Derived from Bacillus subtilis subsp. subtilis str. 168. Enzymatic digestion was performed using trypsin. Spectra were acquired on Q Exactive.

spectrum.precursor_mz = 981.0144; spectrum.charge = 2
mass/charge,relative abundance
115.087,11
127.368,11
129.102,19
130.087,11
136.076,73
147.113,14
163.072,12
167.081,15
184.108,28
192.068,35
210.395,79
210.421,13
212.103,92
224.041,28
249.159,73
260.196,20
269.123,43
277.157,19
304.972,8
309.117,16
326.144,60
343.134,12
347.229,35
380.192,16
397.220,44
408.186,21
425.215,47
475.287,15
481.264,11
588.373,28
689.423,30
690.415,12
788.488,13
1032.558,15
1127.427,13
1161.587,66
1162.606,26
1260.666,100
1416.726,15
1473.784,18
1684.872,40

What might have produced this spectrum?
LYPNGGVVEDEVTLQSIK
How sure: 99%

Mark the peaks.
y1-H2O = 129.102, y1-NH3 = 130.087, immonium Y = 136.076, y1 = 147.113, int PN-CO = 184.108, int PN = 212.103, a2 = 249.159, y2 = 260.196, int PNG = 269.123, b2 = 277.157, int PNGG = 326.144, y3 = 347.229, int PNGGV = 425.215, y4 = 475.287, y5 = 588.373, y6 = 689.423, y7 = 788.488, y9 = 1032.558, y10 = 1161.587, y11 = 1260.666, y14 = 1473.784, y16 = 1684.872

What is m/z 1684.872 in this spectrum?
The peak at m/z 1684.872 belongs to y16, i.e. the last 16 residues (PNGGVVEDEVTLQSIK), charge 1+.

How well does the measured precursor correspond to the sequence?
Calc. m/z 981.0149, error -0.5 ppm.